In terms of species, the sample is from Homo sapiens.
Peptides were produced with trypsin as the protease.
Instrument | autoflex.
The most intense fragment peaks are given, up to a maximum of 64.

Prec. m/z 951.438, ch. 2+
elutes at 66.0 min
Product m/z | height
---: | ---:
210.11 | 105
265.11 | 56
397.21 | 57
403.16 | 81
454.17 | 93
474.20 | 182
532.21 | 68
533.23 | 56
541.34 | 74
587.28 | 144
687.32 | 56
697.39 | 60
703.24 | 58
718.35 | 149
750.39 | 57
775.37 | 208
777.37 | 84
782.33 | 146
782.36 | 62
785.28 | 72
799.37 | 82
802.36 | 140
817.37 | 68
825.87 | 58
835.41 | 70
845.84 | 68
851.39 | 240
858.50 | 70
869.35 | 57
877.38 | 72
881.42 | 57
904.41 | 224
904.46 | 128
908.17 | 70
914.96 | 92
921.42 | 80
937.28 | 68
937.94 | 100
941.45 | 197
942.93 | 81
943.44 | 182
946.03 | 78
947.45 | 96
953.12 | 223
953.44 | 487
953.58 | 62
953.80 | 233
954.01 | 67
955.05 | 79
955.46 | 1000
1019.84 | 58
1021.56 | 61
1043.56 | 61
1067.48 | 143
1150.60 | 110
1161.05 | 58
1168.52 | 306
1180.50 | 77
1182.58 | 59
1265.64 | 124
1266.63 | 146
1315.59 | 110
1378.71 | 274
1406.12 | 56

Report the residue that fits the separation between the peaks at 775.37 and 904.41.
Gap: 129.04 | Match: glutamate (E) | Residue mass: 129.04

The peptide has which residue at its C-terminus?
Arginine, written R.

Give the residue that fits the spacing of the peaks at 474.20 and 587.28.
The residue mass of leucine or isoleucine (L/I) is 113.08, which matches the gap of 113.08.

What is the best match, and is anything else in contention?
TDWALFTYEGNSNDIR (0.99)

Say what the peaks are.
718.35 is y(6), 775.37 is y(7), 904.41 is y(8), 1067.48 is y(9), 1168.52 is y(10), 1315.59 is y(11), 403.16 is b(3), 474.20 is b(4), 587.28 is b(5), 942.93 is precursor-17^2

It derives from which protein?
Drebrin-like protein (DBNL, Q9UJU6), residues 26 to 41.

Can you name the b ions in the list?
b3, b4 and b5.

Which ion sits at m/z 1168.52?
m/z 1168.52 represents y(10), namely the last 10 residues (TYEGNSNDIR), charge 1+.

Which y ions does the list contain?
y6, y7, y8, y9, y10 and y11.